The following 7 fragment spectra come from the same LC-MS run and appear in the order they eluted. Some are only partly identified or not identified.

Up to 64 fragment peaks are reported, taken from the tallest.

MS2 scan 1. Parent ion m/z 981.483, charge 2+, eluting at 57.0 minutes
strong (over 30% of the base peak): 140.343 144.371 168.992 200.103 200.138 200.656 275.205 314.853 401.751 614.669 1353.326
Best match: AQLEAERQTEEEAMAKK
Assignment confidence: 0.60
Precursor neutral mass: 1960.951 Da
Fragment annotation: y2 = 275.205, b2 = 200.103

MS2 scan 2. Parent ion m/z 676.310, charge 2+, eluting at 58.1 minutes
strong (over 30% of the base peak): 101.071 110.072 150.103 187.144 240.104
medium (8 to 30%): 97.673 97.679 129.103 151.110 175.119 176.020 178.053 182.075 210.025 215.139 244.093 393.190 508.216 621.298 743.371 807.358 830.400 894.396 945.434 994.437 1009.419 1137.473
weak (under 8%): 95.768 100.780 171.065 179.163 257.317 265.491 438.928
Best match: TLQDSGELDM(+15.99)AR
Assignment confidence: 0.99
Elemental formula: C53H90N16O23S
From protein: Uncharacterized protein (LtaPh_2409100, A0A640KI98)
Precursor neutral mass: 1350.605 Da
Fragment annotation: a2 = 187.144, Q immonium = 101.071, y9 = 1009.419, b2 = 215.139, y10 = 1137.473, y8 = 894.396, y1 = 175.119, y3 = 393.190, y4 = 508.216, y8-CH4SO = 830.400, y5 = 621.298, y7 = 807.358

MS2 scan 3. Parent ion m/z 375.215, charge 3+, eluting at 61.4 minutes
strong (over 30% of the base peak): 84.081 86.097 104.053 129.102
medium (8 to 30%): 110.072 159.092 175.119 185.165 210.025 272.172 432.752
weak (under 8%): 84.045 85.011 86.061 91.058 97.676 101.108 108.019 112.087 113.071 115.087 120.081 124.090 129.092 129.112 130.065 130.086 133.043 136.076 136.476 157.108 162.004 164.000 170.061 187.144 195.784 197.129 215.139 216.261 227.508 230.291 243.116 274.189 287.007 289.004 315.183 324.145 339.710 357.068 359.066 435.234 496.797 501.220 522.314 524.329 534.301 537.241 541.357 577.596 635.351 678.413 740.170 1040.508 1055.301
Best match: MKWHLRPR
Assignment confidence: 0.99
Elemental formula: C51H82N18O9S
From protein: Pentacotripeptide-repeat region of PRORP domain-containing protein (LtaPh_1616300, A0A640KE88)
Precursor neutral mass: 1122.623 Da
Fragment annotation: M immonium = 104.053, L/I immonium = 86.097, K-NH3 immonium = 84.081, y1 = 175.119, H immonium = 110.072, y6^2 = 432.752, y2 = 272.172, W immonium = 159.092, y1-H2O = 157.108, y4-NH3 = 524.329, y7^2 = 496.797, y5 = 678.413, R-NH3 immonium = 112.087, y4 = 541.357, K immonium = 101.108, R immonium = 129.112, b2-NH3 = 243.116, y5^2 = 339.710

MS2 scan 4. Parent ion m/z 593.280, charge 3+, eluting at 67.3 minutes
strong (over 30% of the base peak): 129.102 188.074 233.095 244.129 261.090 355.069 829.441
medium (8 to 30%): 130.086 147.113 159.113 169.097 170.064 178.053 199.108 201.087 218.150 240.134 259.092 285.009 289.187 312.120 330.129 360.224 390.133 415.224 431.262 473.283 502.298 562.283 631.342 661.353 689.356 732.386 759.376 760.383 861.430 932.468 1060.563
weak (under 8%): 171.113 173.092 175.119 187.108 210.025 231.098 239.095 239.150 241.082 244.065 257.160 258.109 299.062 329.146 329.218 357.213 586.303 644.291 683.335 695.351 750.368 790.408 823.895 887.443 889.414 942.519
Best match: MEEAEQKATEEAAAAAK
Assignment confidence: 0.99
Elemental formula: C72H120N20O30S
From protein: Translation initiation factor IF-2, chloroplastic (LtaPh_2211900, A0A640KHR1)
Precursor neutral mass: 1776.818 Da
Fragment annotation: a2 = 233.095, b2 = 261.090, y1-H2O = 129.102, y10 = 932.468, y9 = 861.430, y2 = 218.150, y3 = 289.187, y1 = 147.113, y4 = 360.224, y7 = 631.342, y5 = 431.262, y6 = 502.298, y11 = 1060.563, y8 = 760.383, b3 = 390.133, y1-NH3 = 130.086, int EEA-H2O = 312.120, y15^2 = 759.376, int EEA = 330.129, y16^2 = 823.895, int AEQ = 329.146, y12-NH3^2 = 586.303, y15-H2O^2 = 750.368, p^2 = 889.414
Probable co-eluting peptide: SGVLPAVGSEAAK, charge 2, m/z 593.33; its peaks: b3 = 244.129, b4 = 357.213, y6 = 562.283, y7 = 661.353, y8 = 732.386, y9 = 829.441, y10 = 942.519

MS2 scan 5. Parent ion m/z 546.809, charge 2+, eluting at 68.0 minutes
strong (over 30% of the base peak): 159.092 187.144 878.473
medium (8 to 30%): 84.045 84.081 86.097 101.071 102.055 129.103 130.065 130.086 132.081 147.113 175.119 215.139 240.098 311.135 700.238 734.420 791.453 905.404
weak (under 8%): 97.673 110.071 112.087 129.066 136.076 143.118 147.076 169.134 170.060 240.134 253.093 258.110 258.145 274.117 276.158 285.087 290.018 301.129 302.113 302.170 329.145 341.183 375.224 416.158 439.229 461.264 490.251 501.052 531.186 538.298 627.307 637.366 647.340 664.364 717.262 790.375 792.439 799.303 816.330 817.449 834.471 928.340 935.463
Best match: TLSGPVVYTR
Assignment confidence: 0.99
Elemental formula: C49H81N13O15
From protein: Major vault protein (LtaPh_0500700, A0A640KE01)
Precursor neutral mass: 1091.603 Da
Fragment annotation: a2 = 187.144, y8 = 878.473, y1 = 175.119, b2 = 215.139, L/I immonium = 86.097, y6 = 734.420, y4 = 538.298, y3 = 439.229, int LSG = 258.145, R-NH3 immonium = 112.087, Y immonium = 136.076, b8 = 817.449, y5 = 637.366, b4-H2O = 341.183, int LSG-H2O = 240.134, b3 = 302.170
Probable co-eluting peptide: WDYHDVEK, charge 2, m/z 546.24; its peaks: y1 = 147.113, b2 = 302.113, y3 = 375.224, y4 = 490.251, y5 = 627.307, b5 = 717.262, y6 = 790.375, b6 = 816.330, y7 = 905.404

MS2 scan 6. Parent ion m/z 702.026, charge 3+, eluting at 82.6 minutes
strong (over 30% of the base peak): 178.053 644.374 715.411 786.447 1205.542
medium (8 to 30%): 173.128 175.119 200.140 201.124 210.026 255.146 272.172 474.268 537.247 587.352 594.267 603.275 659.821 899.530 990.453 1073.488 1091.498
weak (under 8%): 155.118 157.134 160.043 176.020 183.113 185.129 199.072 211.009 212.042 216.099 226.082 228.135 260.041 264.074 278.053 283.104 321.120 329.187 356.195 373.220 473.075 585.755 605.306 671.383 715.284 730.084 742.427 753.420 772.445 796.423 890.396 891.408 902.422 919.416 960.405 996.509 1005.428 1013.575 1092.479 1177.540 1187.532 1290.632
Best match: LSDTSRDGSATNIAAGLTTPR
Assignment confidence: 0.99
Elemental formula: C85H146N28O34
From protein: Uncharacterized protein (LtaPh_0200500, A0A640K7N5)
Precursor neutral mass: 2103.056 Da
Fragment annotation: y8 = 786.447, y7 = 715.411, y6 = 644.374, b12 = 1205.542, y4 = 474.268, y5 = 587.352, b12^2 = 603.275, y1 = 175.119, y2 = 272.172, b10 = 990.453, b2 = 201.124, int NI-CO = 200.140, y9 = 899.530, b13^2 = 659.821, b12-H2O^2 = 594.267, b11 = 1091.498, y2-NH3 = 255.146, a2 = 173.128, b11-H2O = 1073.488, b11-H2O^2 = 537.247, int TN = 216.099, y10 = 1013.575, y3 = 373.220, int IA = 185.129, b9 = 919.416, int NI = 228.135, b2-H2O = 183.113, int IA-CO = 157.134, y3-NH3 = 356.195, b12-H2O = 1187.532, a12 = 1177.540

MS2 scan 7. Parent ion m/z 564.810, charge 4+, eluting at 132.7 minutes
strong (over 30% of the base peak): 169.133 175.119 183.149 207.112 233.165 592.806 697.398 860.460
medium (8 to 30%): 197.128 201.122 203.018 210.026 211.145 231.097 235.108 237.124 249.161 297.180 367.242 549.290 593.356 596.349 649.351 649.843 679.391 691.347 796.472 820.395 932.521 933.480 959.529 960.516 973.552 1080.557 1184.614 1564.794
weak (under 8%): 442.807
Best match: VPLRTQTYLSFLEDVYRR
Assignment confidence: 0.90
Elemental formula: C103H162N28O29
From protein: Uncharacterized protein (LtaPh_0200400, A0A640K8F8)
Precursor neutral mass: 2255.211 Da
Fragment annotation: y1 = 175.119, int PLRTQT = 697.398, int SF-CO = 207.112, a2 = 169.133, int PL-CO = 183.149, y9^2 = 592.806, int PLRTQ = 596.349, y7-NH3 = 933.480, y5-NH3 = 691.347, y6-NH3 = 820.395, b7 = 796.472, b2 = 197.128, b8 = 959.529, y4 = 593.356, y4^2 = 297.180, y10^2 = 649.351, y8^2 = 549.290, int SF = 235.108, y8-NH3 = 1080.557, int LS = 201.122, int PL = 211.145, y9 = 1184.614

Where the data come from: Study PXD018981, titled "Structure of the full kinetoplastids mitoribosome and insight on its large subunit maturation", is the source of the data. Organisms in this study: Leishmania tarentolae and Trypanosoma cruzi cruzi. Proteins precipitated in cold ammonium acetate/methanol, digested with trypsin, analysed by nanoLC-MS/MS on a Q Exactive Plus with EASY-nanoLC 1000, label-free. The proteins had been digested by trypsin. Fragmentation mode: HCD.